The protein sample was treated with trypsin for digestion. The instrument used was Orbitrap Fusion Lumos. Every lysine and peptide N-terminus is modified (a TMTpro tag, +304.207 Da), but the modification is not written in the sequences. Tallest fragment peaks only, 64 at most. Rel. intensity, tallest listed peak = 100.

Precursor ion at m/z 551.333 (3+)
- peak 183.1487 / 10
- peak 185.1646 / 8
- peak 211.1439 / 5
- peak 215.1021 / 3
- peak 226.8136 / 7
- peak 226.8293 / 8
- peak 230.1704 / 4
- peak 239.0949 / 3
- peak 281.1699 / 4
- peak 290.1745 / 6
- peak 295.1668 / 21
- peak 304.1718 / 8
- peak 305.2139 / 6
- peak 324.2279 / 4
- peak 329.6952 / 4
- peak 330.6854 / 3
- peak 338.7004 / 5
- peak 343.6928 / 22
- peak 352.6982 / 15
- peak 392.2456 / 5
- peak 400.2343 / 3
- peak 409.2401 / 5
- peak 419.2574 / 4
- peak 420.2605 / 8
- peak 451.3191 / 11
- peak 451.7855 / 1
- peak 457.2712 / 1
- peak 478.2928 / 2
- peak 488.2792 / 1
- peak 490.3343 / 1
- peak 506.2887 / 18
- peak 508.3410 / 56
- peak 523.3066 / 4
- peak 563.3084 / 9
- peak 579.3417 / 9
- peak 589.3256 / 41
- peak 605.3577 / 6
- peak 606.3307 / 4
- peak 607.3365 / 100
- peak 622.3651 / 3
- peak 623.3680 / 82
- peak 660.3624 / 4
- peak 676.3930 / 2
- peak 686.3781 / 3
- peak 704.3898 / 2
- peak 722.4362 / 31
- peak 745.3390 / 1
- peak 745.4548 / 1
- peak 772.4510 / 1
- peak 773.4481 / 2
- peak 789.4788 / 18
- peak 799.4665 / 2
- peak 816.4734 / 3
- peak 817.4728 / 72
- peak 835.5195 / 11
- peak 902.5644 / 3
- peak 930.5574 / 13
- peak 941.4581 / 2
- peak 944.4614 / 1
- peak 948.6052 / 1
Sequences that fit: {"SNTPILVDGK": "50%", "SNTPIIVDGK": "50%"}
Mass alone cannot separate the I and L versions.
Explained peaks for the first candidate: 183.1487 internal PI-28, 211.1439 internal PI, 215.1021 internal VD, 305.2139 cleaved tag, 324.2279 internal PIL, 392.2456 b1, 451.3191 y1, 478.2928 a2, 488.2792 b2-18, 490.3343 y2-18, 506.2887 b2, 508.3410 y2, 579.3417 a3, 589.3256 b3-18, 605.3577 y3-18, 607.3365 b3, 622.3651 y9-17^2, 623.3680 y3, 676.3930 a4, 686.3781 b4-18, 704.3898 b4, 722.4362 y4, 789.4788 a5, 799.4665 b5-18, 817.4728 b5, 835.5195 y5, 902.5644 a6, 930.5574 b6, 948.6052 y6